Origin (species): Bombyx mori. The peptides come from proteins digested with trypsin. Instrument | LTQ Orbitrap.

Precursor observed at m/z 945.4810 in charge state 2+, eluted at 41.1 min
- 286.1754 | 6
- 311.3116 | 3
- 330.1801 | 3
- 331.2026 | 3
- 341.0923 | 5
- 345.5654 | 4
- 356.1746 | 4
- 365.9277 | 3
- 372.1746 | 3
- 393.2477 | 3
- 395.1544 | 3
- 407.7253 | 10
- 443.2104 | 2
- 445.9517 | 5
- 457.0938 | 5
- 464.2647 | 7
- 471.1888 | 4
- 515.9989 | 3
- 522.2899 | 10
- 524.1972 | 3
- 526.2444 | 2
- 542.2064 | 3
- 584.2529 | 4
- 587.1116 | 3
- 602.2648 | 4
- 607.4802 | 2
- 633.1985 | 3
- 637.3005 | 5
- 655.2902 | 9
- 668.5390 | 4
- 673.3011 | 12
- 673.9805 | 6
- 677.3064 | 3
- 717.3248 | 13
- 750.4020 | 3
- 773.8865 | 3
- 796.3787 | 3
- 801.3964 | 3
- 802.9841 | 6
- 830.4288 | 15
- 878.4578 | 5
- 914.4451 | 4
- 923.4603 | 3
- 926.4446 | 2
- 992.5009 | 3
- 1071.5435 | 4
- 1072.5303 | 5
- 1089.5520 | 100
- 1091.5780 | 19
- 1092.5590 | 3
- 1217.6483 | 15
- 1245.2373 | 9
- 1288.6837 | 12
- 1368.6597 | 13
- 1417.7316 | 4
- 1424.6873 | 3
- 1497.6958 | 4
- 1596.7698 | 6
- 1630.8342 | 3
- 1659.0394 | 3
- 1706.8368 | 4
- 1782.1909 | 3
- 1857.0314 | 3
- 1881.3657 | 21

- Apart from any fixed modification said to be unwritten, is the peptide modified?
  No, nothing to report.

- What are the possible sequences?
  TEIEEAKPNGALDEVFK
ID confidence: 99%

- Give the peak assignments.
  393.2477  y3
522.2899  y4
750.4020  y6
878.4578  y8
992.5009  y9
1089.5520  y10
1217.6483  y11
1288.6837  y12
1417.7316  y13
773.8865  y14²⁺
830.4288  y15²⁺
602.2648  b5
673.3011  b6
801.3964  b7
1368.6597  b13
1497.6958  b14
1596.7698  b15
1071.5435  y10-H2O
1072.5303  y10-NH3
584.2529  b5-H2O
655.2902  b6-H2O
372.1746  EIE internal
443.2104  IEEA internal

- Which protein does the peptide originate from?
  27 kDa glycoprotein (Q8T113), residues 65 to 81.